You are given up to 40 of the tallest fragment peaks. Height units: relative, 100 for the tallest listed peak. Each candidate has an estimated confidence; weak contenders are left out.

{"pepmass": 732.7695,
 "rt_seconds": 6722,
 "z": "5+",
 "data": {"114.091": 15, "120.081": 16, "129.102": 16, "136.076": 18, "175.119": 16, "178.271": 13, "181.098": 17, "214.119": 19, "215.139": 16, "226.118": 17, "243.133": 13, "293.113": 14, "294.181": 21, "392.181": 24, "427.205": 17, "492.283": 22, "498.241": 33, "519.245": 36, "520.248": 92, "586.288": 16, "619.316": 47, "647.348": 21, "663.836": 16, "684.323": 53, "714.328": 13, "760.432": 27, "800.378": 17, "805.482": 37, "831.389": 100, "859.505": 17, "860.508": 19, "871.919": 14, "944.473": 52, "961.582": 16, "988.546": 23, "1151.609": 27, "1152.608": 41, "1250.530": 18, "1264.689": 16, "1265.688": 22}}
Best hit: (ac)-VTVEHPDKLEEKFPQVAATGDGPDIIFWAHDR (confidence 30%) / other (confidence 70%)
Observed mass: 3658.811 Da
Fragment assignments: 114.091: a1, 120.081: imm(F), 175.119: y1, 215.139: a2, 243.133: b2, 427.205: y3, 498.241: y4, 663.836: y11(2+), 684.323: y5, 800.378: y14(2+), 831.389: y6, 944.473: y7

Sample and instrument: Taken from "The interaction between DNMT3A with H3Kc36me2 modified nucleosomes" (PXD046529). The biological source of the sample is Homo sapiens. Conditions of this sample: material: recombinant DNMT3A1 (1-427) in complex with H3Kc36me2 nucleosomes; treatment: EDC/sulfo-NHS cross-linking; extract: gel bands above DNMT3A1 1-427, tryptic digest. Cleavage enzyme: trypsin. MS used: Orbitrap Fusion Lumos.